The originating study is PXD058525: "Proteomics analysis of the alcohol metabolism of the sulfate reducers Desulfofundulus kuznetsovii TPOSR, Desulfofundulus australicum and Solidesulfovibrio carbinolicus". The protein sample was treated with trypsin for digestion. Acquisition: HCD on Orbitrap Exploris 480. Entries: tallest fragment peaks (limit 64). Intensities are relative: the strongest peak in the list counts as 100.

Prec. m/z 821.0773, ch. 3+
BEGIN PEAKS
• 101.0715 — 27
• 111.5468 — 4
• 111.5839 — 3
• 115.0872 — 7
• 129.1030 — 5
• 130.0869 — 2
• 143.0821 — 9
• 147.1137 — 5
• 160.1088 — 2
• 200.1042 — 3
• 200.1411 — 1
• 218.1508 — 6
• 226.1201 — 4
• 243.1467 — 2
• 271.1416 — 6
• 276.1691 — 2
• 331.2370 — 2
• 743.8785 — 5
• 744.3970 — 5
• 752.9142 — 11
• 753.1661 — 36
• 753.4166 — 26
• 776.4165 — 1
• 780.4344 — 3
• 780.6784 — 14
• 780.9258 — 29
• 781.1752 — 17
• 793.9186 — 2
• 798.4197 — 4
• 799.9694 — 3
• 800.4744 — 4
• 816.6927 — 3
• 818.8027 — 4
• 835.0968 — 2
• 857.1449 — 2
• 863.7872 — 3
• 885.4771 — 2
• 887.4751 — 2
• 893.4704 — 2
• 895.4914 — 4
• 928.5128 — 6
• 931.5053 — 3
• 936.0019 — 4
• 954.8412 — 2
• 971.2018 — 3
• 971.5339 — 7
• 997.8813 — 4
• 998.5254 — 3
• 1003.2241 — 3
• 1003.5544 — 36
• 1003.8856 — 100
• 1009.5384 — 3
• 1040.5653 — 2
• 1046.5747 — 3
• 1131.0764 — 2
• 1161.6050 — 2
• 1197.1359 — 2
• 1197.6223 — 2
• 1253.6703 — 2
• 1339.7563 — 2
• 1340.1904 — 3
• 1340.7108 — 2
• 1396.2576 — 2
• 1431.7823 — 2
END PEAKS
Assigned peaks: 276.17 (y2), 743.88 (y13²⁺), 885.48 (y16²⁺), 936.00 (y17²⁺), 1009.54 (y18²⁺), 1131.08 (y21²⁺)
Likeliest peptide: EAGGEFTALVPGRDTLFTHADTR
Confidence: 0.90
Competing matches: -
Elemental formula: C107H165N31O36; Monoisotopic mass: 2460.2034 Da; Error: +2.7 ppm; Intensity explained: 4%; From protein: Uncharacterized protein (C3Y92_10105, A0A4P6HNE9)